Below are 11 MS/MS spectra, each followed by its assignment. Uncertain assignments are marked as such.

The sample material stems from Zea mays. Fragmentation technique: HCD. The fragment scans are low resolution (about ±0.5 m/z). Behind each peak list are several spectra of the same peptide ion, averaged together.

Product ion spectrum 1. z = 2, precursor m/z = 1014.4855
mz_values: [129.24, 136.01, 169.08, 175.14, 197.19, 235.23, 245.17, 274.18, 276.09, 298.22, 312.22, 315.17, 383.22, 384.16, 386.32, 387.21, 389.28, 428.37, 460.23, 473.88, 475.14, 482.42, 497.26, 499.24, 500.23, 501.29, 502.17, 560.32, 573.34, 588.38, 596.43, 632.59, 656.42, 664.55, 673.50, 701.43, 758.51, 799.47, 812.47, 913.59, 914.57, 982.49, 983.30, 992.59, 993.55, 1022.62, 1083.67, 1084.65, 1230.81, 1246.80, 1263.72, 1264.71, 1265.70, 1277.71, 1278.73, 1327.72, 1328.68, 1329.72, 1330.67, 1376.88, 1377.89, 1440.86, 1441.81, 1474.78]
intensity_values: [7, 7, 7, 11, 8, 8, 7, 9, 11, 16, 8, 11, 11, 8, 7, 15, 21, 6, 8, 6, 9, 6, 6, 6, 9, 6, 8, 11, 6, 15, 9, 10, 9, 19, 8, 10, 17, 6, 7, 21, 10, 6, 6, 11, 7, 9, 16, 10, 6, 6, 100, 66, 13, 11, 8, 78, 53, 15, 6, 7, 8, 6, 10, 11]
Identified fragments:
y1 175.14
y2 312.22
y3 383.22
y4 482.42
y5 596.43
y7 812.47
y8 913.59
y10 1083.67
y11 1230.81
y12 1327.72
y12++ 664.55
y13 1440.86
b3 315.17
b4 475.14
b5 588.38
b6 701.43
b3-NH3 298.22
a5 560.32
a6 673.50
y8 isotope 914.57
y10 isotope 1084.65
y12 isotope 1328.68
Best match: AQDC[Carbamidomethyl]LLPM[Oxidation]GITSENVAHR (secure)
Theoretical neutral mass: 2026.9564 Da | Bond coverage: 13 of 17 | Order not shown by the fragments: A1-D3, G9-I10, S12-E13

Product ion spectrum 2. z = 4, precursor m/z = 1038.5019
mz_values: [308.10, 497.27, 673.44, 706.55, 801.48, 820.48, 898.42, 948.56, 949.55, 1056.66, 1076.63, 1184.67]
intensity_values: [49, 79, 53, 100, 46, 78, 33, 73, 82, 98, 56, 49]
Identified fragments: -
Best match: not identified

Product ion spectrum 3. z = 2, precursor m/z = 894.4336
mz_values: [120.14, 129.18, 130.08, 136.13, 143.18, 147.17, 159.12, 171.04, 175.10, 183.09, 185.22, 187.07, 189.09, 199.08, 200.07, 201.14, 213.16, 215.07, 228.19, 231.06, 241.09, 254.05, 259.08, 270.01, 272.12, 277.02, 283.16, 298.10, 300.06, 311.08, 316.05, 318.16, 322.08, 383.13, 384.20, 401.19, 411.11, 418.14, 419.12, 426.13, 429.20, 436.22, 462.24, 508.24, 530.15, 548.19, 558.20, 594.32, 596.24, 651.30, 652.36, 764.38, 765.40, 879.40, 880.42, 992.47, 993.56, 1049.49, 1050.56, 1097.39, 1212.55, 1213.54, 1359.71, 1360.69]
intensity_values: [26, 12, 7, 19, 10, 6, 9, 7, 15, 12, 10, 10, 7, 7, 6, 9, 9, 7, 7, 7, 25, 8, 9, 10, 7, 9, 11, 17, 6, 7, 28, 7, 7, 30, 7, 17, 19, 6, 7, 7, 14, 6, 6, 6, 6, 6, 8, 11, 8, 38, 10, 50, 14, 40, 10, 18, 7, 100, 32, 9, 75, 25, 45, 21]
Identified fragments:
y1 175.10
y2 322.08
y3 436.22
y5 594.32
y6 651.30
y7 764.38
y8 879.40
y9 992.47
y10 1049.49
y11 1212.55
y12 1359.71
b2 259.08
b3 316.05
b4 429.20
y3-H2O 418.14
y3-NH3 419.12
b2-H2O 241.09
b3-H2O 298.10
b4-H2O 411.11
b5-H2O 558.20
a2 231.06
a4 401.19
a5 548.19
immonium F 120.14
immonium Y 136.13
y6 isotope 652.36
y8 isotope 880.42
y9 isotope 993.56
y10 isotope 1050.56
y11 isotope 1213.54
y12 isotope 1360.69
Best match: EEGLFYGLDLGGTNFR (secure)
Theoretical neutral mass: 1786.8526 Da | Bond coverage: 13 of 15 | Order not shown by the fragments: G12-T13

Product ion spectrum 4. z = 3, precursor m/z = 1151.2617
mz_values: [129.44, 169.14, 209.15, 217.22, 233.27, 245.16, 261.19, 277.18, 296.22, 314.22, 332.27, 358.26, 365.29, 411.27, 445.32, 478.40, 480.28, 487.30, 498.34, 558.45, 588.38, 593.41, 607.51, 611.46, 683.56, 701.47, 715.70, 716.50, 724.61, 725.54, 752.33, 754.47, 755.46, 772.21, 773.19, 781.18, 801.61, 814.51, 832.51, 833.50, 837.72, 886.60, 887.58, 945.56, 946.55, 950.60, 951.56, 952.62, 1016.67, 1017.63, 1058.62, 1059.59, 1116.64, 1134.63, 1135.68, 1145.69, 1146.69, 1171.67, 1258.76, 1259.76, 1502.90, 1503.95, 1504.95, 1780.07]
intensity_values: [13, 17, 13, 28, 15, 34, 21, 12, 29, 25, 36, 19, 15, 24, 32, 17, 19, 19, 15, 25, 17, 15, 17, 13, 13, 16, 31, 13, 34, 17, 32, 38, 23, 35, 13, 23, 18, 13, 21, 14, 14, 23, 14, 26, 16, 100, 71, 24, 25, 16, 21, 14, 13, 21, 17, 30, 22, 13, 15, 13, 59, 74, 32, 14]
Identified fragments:
y2 261.19
y3 332.27
y4 445.32
y5 558.45
y9 1016.67
y10 1145.69
y11 1258.76
y13 1502.90
y13++ 752.33
b2 209.15
b4 365.29
b5 478.40
b7 754.47
b9 950.60
b11 1134.63
b14++ 724.61
b15++ 781.18
b16++ 837.72
y3-H2O 314.22
b11-H2O 1116.64
b15-H2O++ 772.21
b6 or b12-H2O++ 607.51
b7 isotope 755.46
b9 isotope 951.56
y9 isotope 1017.63
b11 isotope 1135.68
y10 isotope 1146.69
y11 isotope 1259.76
Best match: AHGVIEM[Oxidation]PVPSPESLIFEPFIETDEIIIANK (secure)
Theoretical neutral mass: 3450.7633 Da | Bond coverage: 17 of 30 | Order not shown by the fragments: A1-H2, G3-V4, E6-M7, P8-V9, P10-S11, P12-S14, F17-E18, P19-F20, T23-I26, N30-K31

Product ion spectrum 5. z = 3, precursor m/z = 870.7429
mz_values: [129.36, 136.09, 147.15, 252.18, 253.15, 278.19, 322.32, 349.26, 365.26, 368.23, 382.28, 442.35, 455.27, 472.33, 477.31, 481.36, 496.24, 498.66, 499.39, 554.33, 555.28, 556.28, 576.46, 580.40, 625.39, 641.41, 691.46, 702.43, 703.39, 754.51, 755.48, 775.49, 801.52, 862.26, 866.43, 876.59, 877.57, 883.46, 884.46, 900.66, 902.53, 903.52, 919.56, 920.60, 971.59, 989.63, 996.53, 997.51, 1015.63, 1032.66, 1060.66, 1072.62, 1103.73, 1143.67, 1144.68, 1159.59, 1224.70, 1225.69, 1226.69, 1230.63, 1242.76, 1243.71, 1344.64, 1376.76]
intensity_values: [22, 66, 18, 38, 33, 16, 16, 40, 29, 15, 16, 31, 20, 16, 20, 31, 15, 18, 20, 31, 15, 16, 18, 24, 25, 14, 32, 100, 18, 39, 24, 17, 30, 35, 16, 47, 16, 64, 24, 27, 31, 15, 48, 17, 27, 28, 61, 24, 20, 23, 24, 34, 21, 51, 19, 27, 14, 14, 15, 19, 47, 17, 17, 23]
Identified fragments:
y1 147.15
y2 278.19
y3 349.26
y8 919.56
y9 1032.66
y10 1103.73
b4 455.27
b5 554.33
b6 641.41
b8 883.46
b8++ 442.35
b9 996.53
b10 1159.59
b10++ 580.40
b11 1230.63
b12 1344.64
b13++ 754.51
y8-NH3 902.53
y9-NH3 1015.63
immonium Y 136.09
b5 isotope 555.28
b8 isotope 884.46
y8-NH3 isotope 903.52
y8 isotope 920.60
b9 isotope 997.51
Best match: DHSDVSNQLYANYAIGK[Acetyl]DVQ[Deamidated]AMK (secure)
Theoretical neutral mass: 2609.2068 Da | Bond coverage: 14 of 22 | Order not shown by the fragments: D1-D4, N7-Q8, G16-Q20

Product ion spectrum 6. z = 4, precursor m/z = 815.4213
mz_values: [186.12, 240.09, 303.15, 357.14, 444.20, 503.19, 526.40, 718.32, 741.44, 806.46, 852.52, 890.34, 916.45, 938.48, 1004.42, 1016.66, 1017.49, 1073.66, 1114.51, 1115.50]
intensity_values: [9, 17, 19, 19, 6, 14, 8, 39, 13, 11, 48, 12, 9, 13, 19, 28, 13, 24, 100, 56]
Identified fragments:
y3 303.15
y5 503.19
y7 718.32
y9 916.45
y10 1017.49
y11 1114.51
y17++ 852.52
y21++ 1016.66
y22++ 1073.66
b3 357.14
b7 741.44
b2-H2O 240.09
y11 isotope 1115.50
Best match: EKVVGIDLGTTNSAVAAM[Oxidation]EGGKPTVVTNAEGAR (probable)
Theoretical neutral mass: 3257.6562 Da | Bond coverage: 11 of 32 | Order not shown by the fragments: E1-V3, V4-D7, L8-T11, S13-A16, A17-K22, T27-N28, A29-E30, G31-R33

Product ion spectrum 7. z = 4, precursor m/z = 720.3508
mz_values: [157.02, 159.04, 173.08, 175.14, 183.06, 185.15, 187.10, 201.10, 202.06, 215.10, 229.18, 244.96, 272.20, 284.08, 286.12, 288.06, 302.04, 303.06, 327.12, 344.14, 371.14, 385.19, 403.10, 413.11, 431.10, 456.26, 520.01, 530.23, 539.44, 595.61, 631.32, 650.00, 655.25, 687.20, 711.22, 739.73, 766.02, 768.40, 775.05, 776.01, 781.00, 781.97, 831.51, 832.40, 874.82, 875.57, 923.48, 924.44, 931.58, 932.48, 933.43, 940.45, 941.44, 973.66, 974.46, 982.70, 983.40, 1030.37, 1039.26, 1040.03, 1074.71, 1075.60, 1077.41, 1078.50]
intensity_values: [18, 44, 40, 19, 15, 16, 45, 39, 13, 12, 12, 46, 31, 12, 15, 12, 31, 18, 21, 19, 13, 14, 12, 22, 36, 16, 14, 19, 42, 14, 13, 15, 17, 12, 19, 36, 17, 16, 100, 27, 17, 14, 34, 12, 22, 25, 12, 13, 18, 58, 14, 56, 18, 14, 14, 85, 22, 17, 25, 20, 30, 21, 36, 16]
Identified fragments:
y1 175.14
y5 655.25
y6 768.40
y8 940.45
y9 1077.41
y9++ 539.44
y11++ 631.32
y13++ 739.73
y14++ 775.05
y15++ 831.51
y16++ 874.82
y17++ 932.48
y18++ 982.70
y20++ 1074.71
b2 187.10
b3 302.04
b4 431.10
b5 530.23
y1-H2O 157.02
y2-NH3 286.12
y14-H2O++ 766.02
b3-H2O 284.08
b4-H2O 413.11
a2 159.04
a4 403.10
y17-H2O++ or y8-NH3 923.48
y8 isotope 941.44
y9 isotope 1078.50
Best match: DADEVSLALTN[Deamidated]SIASEALHGDISQHQR (secure)
Theoretical neutral mass: 2877.3741 Da | Bond coverage: 17 of 26 | Order not shown by the fragments: D1-A2, S6-L7, A8-L9, S15-E16, A17-L18, G20-D21, S23-Q26

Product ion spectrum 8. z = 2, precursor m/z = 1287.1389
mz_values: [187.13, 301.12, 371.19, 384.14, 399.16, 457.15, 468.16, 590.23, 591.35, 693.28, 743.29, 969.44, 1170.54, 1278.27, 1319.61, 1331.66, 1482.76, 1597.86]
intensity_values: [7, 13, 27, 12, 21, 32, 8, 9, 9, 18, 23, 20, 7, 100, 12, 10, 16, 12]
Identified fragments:
y4 457.15
y7 743.29
y13 1319.61
y14 1482.76
y15 1597.86
b4 399.16
b6-H2O 591.35
a4 371.19
a5 468.16
prec-H2O++ 1278.27
Best match: ELGVPIVMHDYLTGGFTANTTLSH (probable)
Theoretical neutral mass: 2572.2632 Da | Bond coverage: 6 of 23 | Order not shown by the fragments: E1-V4, P5-H9, L12-T17, A18-T20, T21-H24

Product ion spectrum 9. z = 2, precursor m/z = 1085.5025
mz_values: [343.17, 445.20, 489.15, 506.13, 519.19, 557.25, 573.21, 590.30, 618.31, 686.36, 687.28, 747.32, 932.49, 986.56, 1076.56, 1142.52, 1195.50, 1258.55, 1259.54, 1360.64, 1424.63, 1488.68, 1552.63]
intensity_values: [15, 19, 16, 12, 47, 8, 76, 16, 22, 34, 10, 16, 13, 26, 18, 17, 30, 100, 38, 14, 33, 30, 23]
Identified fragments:
y5 445.20
y7 573.21
y8 686.36
y15 1552.63
b4 519.19
b5 618.31
b6 747.32
a5 590.30
a10 1195.50
y8 isotope 687.28
Best match: EFLEVETPMM[Oxidation]NM[Oxidation]IAGGAAAR (outside chance) or EFLEVETPM[Oxidation]M[Oxidation]NMIAGGAAAR (outside chance) or EFLEVETPM[Oxidation]MNM[Oxidation]IAGGAAAR (outside chance)

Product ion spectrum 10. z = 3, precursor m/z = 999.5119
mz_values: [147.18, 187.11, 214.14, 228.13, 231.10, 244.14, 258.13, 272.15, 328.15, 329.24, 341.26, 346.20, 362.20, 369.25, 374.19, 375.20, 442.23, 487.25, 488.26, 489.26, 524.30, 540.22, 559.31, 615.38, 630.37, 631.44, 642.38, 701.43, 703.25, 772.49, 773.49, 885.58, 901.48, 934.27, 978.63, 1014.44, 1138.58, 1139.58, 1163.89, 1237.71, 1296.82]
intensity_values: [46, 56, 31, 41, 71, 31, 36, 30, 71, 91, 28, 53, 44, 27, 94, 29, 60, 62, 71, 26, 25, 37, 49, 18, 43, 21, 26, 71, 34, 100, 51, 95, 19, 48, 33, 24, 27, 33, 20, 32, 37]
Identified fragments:
y1 147.18
y3 346.20
y5 488.26
y6 559.31
y7 630.37
y8 701.43
y9 772.49
y10 885.58
b22-H2O++ 1139.58
a3 or y2-NH3 258.13
y5 isotope 489.26
y7 isotope 631.44
Best match: ATLNPFELLGADDNDDPSLLIAAAAAAAQK (probable)
Theoretical neutral mass: 2995.5138 Da | Bond coverage: 8 of 29 | Order not shown by the fragments: A1-L20, A28-Q29

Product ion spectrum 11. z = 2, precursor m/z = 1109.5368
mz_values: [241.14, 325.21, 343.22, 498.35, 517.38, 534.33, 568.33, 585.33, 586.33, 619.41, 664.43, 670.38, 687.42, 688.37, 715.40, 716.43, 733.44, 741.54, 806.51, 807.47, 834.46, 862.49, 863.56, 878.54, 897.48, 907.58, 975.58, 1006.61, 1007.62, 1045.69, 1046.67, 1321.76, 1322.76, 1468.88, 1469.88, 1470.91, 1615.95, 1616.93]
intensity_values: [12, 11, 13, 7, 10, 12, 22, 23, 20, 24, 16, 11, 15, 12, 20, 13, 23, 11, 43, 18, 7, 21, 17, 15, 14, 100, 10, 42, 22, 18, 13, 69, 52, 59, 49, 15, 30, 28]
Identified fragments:
y7 806.51
y8 907.58
y9 1006.61
y12 1321.76
y13 1468.88
y14 1615.95
b8 897.48
y6-H2O 687.42
b6-H2O 585.33
b7-NH3 733.44
y7 isotope 807.47
y9 isotope 1007.62
y12 isotope 1322.76
y13 isotope 1469.88
y14 isotope 1616.93
Best match: DTNGSQFFITTVTTSWLDGK (probable)
Theoretical neutral mass: 2217.0590 Da | Bond coverage: 6 of 19 | Order not shown by the fragments: D1-Q6, I9-T11, T14-K20